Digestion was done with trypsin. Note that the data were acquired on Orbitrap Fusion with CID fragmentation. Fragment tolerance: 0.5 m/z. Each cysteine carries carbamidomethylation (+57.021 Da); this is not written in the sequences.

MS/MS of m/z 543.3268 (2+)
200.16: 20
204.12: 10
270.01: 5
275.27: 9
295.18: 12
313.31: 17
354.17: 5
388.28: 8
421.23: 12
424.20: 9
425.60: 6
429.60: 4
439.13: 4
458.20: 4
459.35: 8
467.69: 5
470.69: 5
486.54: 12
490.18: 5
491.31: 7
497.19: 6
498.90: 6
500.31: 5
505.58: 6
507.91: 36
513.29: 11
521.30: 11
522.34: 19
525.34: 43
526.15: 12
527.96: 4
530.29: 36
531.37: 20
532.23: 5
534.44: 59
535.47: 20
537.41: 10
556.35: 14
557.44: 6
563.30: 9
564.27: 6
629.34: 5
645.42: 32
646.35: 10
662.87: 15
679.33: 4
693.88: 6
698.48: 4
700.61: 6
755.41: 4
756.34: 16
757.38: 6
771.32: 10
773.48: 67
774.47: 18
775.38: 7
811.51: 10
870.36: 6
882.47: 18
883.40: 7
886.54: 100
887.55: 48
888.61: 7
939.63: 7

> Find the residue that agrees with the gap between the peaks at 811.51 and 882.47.
Observed 70.96, residue mass 71.04, matched to alanine (A).

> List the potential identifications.
1. AKLQDAALAGK, 99%

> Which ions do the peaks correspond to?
{"200.16": "b2", "204.12": "y2", "275.27": "y3", "295.18": "b3-H2O", "313.31": "b3", "388.28": "y4", "424.20": "b4-NH3", "459.35": "y5", "507.91": "y10++", "513.29": "y6-NH3", "530.29": "y6", "534.44": "precursor-H2O++", "556.35": "b5", "557.44": "b5 13C", "645.42": "y7", "646.35": "y7 13C", "698.48": "b7", "755.41": "y8-H2O", "773.48": "y8", "774.47": "y8 13C", "811.51": "b8", "882.47": "b9", "883.40": "b9 13C", "886.54": "y9", "887.55": "y9 13C", "939.63": "b10"}

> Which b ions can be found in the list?
b2, b3, b5, b7, b8, b9 and b10.

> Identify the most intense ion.
Peak at m/z 886.54, assigned y9: the last 9 residues (LQDAALAGK), charge 1+.

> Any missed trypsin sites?
Missed sites: 1, after K2.